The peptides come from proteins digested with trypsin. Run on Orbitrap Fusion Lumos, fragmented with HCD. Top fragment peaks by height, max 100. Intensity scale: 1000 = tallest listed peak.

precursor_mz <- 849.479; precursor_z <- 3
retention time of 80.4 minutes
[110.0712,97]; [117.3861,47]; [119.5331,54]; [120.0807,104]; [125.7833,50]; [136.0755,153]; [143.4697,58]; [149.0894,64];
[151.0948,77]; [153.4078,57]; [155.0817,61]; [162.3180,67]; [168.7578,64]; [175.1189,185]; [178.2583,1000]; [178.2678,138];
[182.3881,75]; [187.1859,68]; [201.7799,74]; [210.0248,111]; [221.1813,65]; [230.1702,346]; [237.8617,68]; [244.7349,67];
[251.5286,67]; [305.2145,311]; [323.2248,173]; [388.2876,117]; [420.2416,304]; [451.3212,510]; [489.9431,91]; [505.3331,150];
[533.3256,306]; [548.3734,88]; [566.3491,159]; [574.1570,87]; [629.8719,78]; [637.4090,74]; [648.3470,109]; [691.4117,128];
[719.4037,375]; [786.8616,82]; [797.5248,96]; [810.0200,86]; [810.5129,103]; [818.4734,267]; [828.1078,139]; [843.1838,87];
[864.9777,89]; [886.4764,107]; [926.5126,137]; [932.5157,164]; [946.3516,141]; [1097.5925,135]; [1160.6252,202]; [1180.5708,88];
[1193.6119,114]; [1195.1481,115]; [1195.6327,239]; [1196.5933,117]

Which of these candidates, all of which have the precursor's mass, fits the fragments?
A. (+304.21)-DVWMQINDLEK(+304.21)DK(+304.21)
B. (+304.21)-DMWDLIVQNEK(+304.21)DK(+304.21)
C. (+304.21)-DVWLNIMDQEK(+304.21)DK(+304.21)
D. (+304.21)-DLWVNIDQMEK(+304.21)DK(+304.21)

D. Tally of matched b and y ions: 3 for A, 3 for B, 6 for C and 10 for D.

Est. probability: 0.99
Fragment matches: 305.2145 -> tag ion; 420.2416 -> b1; 451.3212 -> y1; 505.3331 -> a2; 533.3256 -> b2; 566.3491 -> y2; 629.8719 -> y5++; 691.4117 -> a3; 719.4037 -> b3; 818.4734 -> b4; 864.9777 -> y9++; 932.5157 -> b5; 1160.6252 -> b7